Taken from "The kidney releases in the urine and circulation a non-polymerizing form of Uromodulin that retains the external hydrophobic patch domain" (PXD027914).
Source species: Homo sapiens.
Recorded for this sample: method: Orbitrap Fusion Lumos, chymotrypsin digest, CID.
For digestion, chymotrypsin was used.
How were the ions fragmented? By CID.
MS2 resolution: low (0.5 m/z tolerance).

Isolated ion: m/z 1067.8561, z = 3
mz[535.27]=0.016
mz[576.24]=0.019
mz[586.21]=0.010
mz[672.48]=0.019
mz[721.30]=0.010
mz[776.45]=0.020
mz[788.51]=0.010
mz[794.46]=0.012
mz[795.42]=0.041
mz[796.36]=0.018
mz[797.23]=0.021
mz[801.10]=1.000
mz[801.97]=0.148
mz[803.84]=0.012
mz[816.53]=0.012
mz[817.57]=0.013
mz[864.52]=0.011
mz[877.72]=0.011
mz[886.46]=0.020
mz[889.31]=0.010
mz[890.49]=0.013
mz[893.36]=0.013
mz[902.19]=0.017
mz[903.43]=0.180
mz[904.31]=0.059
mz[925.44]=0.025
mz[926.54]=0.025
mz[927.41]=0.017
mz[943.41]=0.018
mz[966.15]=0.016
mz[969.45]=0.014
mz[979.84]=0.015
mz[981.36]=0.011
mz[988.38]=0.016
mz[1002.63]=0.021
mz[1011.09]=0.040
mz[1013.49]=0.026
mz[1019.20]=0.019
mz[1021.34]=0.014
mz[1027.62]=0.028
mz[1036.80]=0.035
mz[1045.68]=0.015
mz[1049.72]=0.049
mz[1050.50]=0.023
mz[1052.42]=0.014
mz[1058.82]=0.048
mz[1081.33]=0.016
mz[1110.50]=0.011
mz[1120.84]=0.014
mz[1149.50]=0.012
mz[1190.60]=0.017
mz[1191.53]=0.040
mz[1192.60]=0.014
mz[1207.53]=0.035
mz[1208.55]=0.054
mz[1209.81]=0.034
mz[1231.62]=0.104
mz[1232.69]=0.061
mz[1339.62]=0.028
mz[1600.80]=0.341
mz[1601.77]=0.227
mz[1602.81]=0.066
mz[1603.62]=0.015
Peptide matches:
  NGTVIGPGKTVM(+15.99)IDVCTTCRCMVQVGVISGF (0.40)
  SSEYQSRMLEKKELQKWDFIHMIQM(+15.99) (0.10)
Precursor neutral mass: 3200.546 Da
Assignments, taking the likeliest candidate:
mz[535.27]=0.016 (unknown)
mz[576.24]=0.019 (unknown)
mz[586.21]=0.010 (unknown)
mz[672.48]=0.019 (unknown)
mz[721.30]=0.010 (unknown)
mz[776.45]=0.020 (unknown)
mz[788.51]=0.010 (unknown)
mz[794.46]=0.012 (unknown)
mz[795.42]=0.041 (unknown)
mz[796.36]=0.018 (unknown)
mz[797.23]=0.021 (unknown)
mz[801.10]=1.000 (y(15)^2+)
mz[801.97]=0.148 (unknown)
mz[803.84]=0.012 (unknown)
mz[816.53]=0.012 (unknown)
mz[817.57]=0.013 (unknown)
mz[864.52]=0.011 (unknown)
mz[877.72]=0.011 (unknown)
mz[886.46]=0.020 (unknown)
mz[889.31]=0.010 (unknown)
mz[890.49]=0.013 (unknown)
mz[893.36]=0.013 (unknown)
mz[902.19]=0.017 (unknown)
mz[903.43]=0.180 (unknown)
mz[904.31]=0.059 (unknown)
mz[925.44]=0.025 (b(10))
mz[926.54]=0.025 (unknown)
mz[927.41]=0.017 (unknown)
mz[943.41]=0.018 (unknown)
mz[966.15]=0.016 (unknown)
mz[969.45]=0.014 (unknown)
mz[979.84]=0.015 (unknown)
mz[981.36]=0.011 (unknown)
mz[988.38]=0.016 (unknown)
mz[1002.63]=0.021 (unknown)
mz[1011.09]=0.040 (y(29)^3+)
mz[1013.49]=0.026 (unknown)
mz[1019.20]=0.019 (unknown)
mz[1021.34]=0.014 (unknown)
mz[1027.62]=0.028 (unknown)
mz[1036.80]=0.035 (y(10))
mz[1045.68]=0.015 (unknown)
mz[1049.72]=0.049 (unknown)
mz[1050.50]=0.023 (unknown)
mz[1052.42]=0.014 (unknown)
mz[1058.82]=0.048 (unknown)
mz[1081.33]=0.016 (unknown)
mz[1110.50]=0.011 (unknown)
mz[1120.84]=0.014 (unknown)
mz[1149.50]=0.012 (unknown)
mz[1190.60]=0.017 (unknown)
mz[1191.53]=0.040 (unknown)
mz[1192.60]=0.014 (unknown)
mz[1207.53]=0.035 (unknown)
mz[1208.55]=0.054 (unknown)
mz[1209.81]=0.034 (unknown)
mz[1231.62]=0.104 (unknown)
mz[1232.69]=0.061 (unknown)
mz[1339.62]=0.028 (unknown)
mz[1600.80]=0.341 (y(15))
mz[1601.77]=0.227 (unknown)
mz[1602.81]=0.066 (unknown)
mz[1603.62]=0.015 (unknown)